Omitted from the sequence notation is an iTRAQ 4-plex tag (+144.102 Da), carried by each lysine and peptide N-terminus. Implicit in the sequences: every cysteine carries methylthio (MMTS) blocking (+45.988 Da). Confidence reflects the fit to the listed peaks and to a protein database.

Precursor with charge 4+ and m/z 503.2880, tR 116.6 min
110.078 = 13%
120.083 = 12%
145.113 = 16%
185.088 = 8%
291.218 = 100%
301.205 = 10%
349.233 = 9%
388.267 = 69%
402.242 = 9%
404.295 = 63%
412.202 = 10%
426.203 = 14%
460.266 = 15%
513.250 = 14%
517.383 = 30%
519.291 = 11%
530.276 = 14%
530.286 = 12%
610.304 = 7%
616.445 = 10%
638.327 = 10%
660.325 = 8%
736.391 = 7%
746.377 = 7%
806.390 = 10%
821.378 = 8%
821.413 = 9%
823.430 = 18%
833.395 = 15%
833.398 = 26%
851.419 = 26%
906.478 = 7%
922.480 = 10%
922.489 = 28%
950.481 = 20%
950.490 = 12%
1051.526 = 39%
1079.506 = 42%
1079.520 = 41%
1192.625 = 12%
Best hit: NRDFSSVELTTVLLK
Estimated confidence: 99%
Not ruled out: none close
Modified residues: only the fixed ones
Formula: C84[13C]6H152N22[15N]2O27
Precursor error: -8.5 ppm
Intensity explained: 57%
Bond coverage: 9 of 14
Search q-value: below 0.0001
From protein: Glutamyl-tRNA(Gln) amidotransferase subunit A (gatA, A0A2W1K098)
Neutral mass: 2009.123 Da
Labelled peaks:
- F immonium, 120.083
- y1, 291.218
- y2, 404.295
- b6++, 426.203
- b3-NH3, 513.250
- y3, 517.383
- b3, 530.276
- y4, 616.445
- b10-H2O++, 638.327
- b4-NH3, 660.325
- b5-H2O, 746.377
- b6-H2O, 833.398
- b6, 851.419
- a7, 922.480
- b7, 950.481
- a8, 1051.526
- b8, 1079.520
- b9, 1192.625

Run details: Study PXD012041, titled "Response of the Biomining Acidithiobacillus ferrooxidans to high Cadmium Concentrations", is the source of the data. In terms of species, the sample is from Acidithiobacillus ferrooxidans ATCC 53993. Sample conditions: strain: ATCC 53993; material: cells; itraq mix: control (114), adapted to 100 mM CdSO4 (115), 60 min shock in 75 mM CdSO4 (116). Proteolysis was carried out with trypsin. Instrument for these spectra: TripleTOF 5600.